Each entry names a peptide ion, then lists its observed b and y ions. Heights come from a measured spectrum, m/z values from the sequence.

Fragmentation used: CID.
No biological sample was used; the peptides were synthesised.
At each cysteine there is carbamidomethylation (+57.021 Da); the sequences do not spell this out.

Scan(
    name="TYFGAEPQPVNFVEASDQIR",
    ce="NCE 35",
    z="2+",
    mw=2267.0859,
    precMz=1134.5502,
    ions=[(1737.812, 20, "b16"), (1728.855, 60, "y15"), (1650.780, 40, "b15"), (1599.812, 999, "y14"), (1579.743, 50, "b14"), (1502.760, 20, "y13"), (1450.700, 70, "b13"), (1374.701, 569, "y12"), (1351.632, 40, "b12"), (1277.648, 10, "y11"), (1204.563, 30, "b11"), (1178.580, 230, "y10"), (1090.520, 120, "b10"), (1064.537, 100, "y9"), (1002.495, 460, "y18++"), (928.961, 100, "y17++"), (917.469, 130, "y8"), (900.450, 20, "y16++"), (894.399, 140, "b8"), (864.931, 70, "y15++"), (818.400, 240, "y7"), (800.410, 350, "y14++"), (689.358, 150, "y6"), (687.854, 20, "y12++"), (669.288, 150, "b6"), (618.321, 110, "y5"), (540.245, 20, "b5"), (531.289, 50, "y4"), (416.262, 40, "y3")]
)

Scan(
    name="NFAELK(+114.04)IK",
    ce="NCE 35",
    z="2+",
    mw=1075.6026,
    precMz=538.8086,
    ions=[(962.567, 10, "y7"), (930.504, 100, "b7"), (817.420, 80, "b6"), (815.499, 999, "y6"), (744.461, 390, "y5"), (615.419, 260, "y4"), (575.282, 150, "b5"), (502.335, 240, "y3"), (481.787, 390, "y7++"), (462.198, 130, "b4"), (408.253, 20, "y6++"), (333.156, 200, "b3"), (262.119, 340, "b2"), (260.197, 80, "y2")]
)

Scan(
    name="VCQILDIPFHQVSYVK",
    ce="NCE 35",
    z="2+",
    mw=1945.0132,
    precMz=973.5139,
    ions=[(1799.915, 30, "b15"), (1700.846, 20, "b14"), (1558.863, 40, "y13"), (1537.783, 20, "b13"), (1450.751, 60, "b12"), (1445.779, 180, "y12"), (1351.683, 30, "b11"), (1332.695, 240, "y11"), (1223.624, 30, "b10"), (1217.668, 280, "y10"), (1104.584, 999, "y9"), (1086.565, 30, "b9"), (1007.531, 30, "y8"), (923.980, 50, "y15++"), (900.461, 20, "b15++"), (860.462, 70, "y7"), (850.927, 20, "b14++"), (843.964, 80, "y14++"), (842.444, 170, "b7"), (779.935, 30, "y13++"), (769.395, 10, "b13++"), (729.360, 160, "b6"), (723.404, 50, "y6"), (666.851, 20, "y11++"), (614.333, 50, "b5"), (612.316, 20, "b10++"), (609.338, 30, "y10++"), (595.345, 40, "y5"), (552.795, 10, "y9++"), (501.249, 60, "b4"), (496.277, 50, "y4"), (409.245, 20, "y3"), (388.165, 50, "b3")]
)

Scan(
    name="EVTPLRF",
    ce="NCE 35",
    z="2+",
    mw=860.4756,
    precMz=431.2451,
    ions=[(696.404, 20, "b6"), (633.372, 210, "y5"), (532.324, 999, "y4"), (435.271, 20, "y3"), (366.724, 20, "y6++"), (348.706, 50, "b6++"), (330.166, 50, "b3"), (322.187, 220, "y2"), (317.190, 300, "y5++"), (266.666, 629, "y4++"), (229.118, 70, "b2"), (166.086, 170, "y1")]
)

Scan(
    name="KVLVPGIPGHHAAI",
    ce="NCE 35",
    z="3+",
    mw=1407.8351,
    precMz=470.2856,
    ions=[(969.526, 20, "y10"), (707.481, 490, "b7"), (702.368, 529, "y7"), (640.877, 110, "y13++"), (639.378, 190, "b13++"), (605.315, 30, "y6"), (603.859, 60, "b12++"), (594.397, 420, "b6"), (591.343, 70, "y12++"), (568.340, 30, "b11++"), (548.294, 10, "y5"), (534.801, 30, "y11++"), (499.811, 30, "b10++"), (485.267, 90, "y10++"), (440.323, 50, "b4"), (411.235, 20, "y4"), (402.771, 40, "b8++"), (354.244, 40, "b7++"), (351.688, 999, "y7++"), (341.255, 10, "b3"), (274.176, 10, "y3"), (203.139, 20, "y2")]
)

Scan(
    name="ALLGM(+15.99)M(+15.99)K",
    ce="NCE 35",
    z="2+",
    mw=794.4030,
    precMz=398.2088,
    ions=[(611.289, 999, "y5"), (498.205, 410, "y4"), (441.184, 20, "y3"), (362.690, 70, "y6++"), (306.148, 539, "y5++"), (298.213, 120, "b3"), (185.128, 330, "b2")]
)

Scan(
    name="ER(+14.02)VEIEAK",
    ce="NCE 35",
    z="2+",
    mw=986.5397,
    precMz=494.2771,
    ions=[(858.504, 20, "y7"), (841.441, 529, "b7"), (770.404, 999, "b6"), (688.388, 50, "y6"), (641.362, 150, "b5"), (589.319, 50, "y5"), (528.278, 180, "b4"), (460.277, 130, "y4"), (429.756, 440, "y7++"), (421.224, 30, "b7++"), (399.235, 60, "b3"), (385.706, 20, "b6++"), (347.193, 50, "y3"), (300.167, 10, "b2"), (218.150, 380, "y2"), (147.113, 60, "y1")]
)

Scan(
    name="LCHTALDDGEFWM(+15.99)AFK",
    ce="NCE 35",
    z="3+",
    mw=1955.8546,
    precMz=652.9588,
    ions=[(1259.536, 26, "b11"), (1146.492, 65, "y9"), (1112.468, 285, "b10"), (1031.466, 78, "y8"), (983.425, 65, "b9"), (974.444, 78, "y7"), (926.404, 91, "b8"), (922.393, 13, "y15++"), (905.882, 999, "b15++"), (845.401, 818, "y6"), (842.377, 65, "y14++"), (832.348, 389, "b14++"), (811.377, 156, "b7"), (796.829, 169, "b13++"), (773.848, 39, "y13++"), (723.324, 182, "y12++"), (698.333, 947, "y5"), (696.350, 117, "b6"), (687.805, 39, "y11++"), (631.263, 195, "y10++"), (630.272, 739, "b11++"), (583.266, 78, "b5"), (573.750, 91, "y9++"), (556.737, 830, "b10++"), (516.236, 143, "y8++"), (512.229, 363, "b4"), (492.216, 52, "b9++"), (487.726, 39, "y7++"), (463.705, 117, "b8++"), (423.204, 610, "y6++"), (411.181, 26, "b3"), (406.192, 104, "b7++"), (365.218, 143, "y3"), (349.670, 39, "y5++"), (294.181, 182, "y2")]
)

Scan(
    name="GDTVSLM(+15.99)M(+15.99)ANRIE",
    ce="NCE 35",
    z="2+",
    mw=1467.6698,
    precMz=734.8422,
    ions=[(1208.540, 260, "b11"), (1096.513, 170, "y9"), (1052.439, 40, "b10"), (1009.481, 40, "y8"), (938.396, 70, "b9"), (896.396, 90, "y7"), (867.359, 20, "b8"), (749.361, 60, "y6"), (720.323, 60, "b7"), (706.331, 30, "y12++"), (661.316, 509, "b12++"), (648.818, 30, "y11++"), (604.774, 999, "b11++"), (602.326, 80, "y5"), (598.294, 40, "y10++"), (573.288, 40, "b6"), (548.760, 10, "y9++"), (531.289, 60, "y4"), (460.204, 10, "b5"), (448.702, 20, "y7++"), (417.246, 80, "y3"), (373.172, 40, "b4"), (274.103, 20, "b3"), (261.145, 80, "y2")]
)

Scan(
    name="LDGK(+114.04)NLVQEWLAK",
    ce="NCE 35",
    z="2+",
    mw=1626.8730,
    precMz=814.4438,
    ions=[(1481.775, 90, "b12"), (1410.738, 160, "b11"), (1399.769, 10, "y11"), (1342.748, 10, "y10"), (1297.654, 150, "b10"), (1111.574, 140, "b9"), (1100.610, 529, "y9"), (986.567, 300, "y8"), (982.532, 100, "b8"), (873.483, 599, "y7"), (854.473, 390, "b7"), (774.414, 969, "y6"), (757.902, 869, "y12++"), (755.405, 320, "b6"), (741.391, 110, "b12++"), (705.872, 40, "b11++"), (700.388, 999, "y11++"), (671.878, 100, "y10++"), (649.330, 50, "b10++"), (646.356, 290, "y5"), (642.321, 130, "b5"), (556.291, 20, "b9++"), (550.809, 20, "y9++"), (528.278, 230, "b4"), (517.313, 300, "y4"), (493.787, 30, "y8++"), (491.769, 20, "b8++"), (437.245, 10, "y7++"), (427.740, 20, "b7++"), (387.711, 20, "y6++"), (331.234, 140, "y3")]
)

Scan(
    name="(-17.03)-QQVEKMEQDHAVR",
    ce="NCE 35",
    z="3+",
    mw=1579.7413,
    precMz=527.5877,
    ions=[(1099.472, 180, "b9"), (985.452, 110, "y8"), (984.445, 20, "b8"), (856.387, 180, "b7"), (854.411, 120, "y7"), (727.344, 150, "b6"), (725.369, 190, "y6"), (703.822, 80, "b12++"), (671.333, 799, "y11++"), (654.288, 170, "b11++"), (621.798, 729, "y10++"), (618.769, 250, "b10++"), (597.310, 400, "y5"), (596.304, 140, "b5"), (557.277, 959, "y9++"), (550.240, 20, "b9++"), (493.230, 999, "y8++"), (492.726, 40, "b8++"), (482.283, 659, "y4"), (468.209, 100, "b4"), (427.709, 140, "y7++"), (364.176, 30, "b6++"), (363.188, 80, "y6++"), (345.224, 569, "y3"), (339.166, 410, "b3"), (299.159, 80, "y5++"), (274.187, 150, "y2"), (241.645, 440, "y4++"), (240.098, 649, "b2"), (175.119, 130, "y1")]
)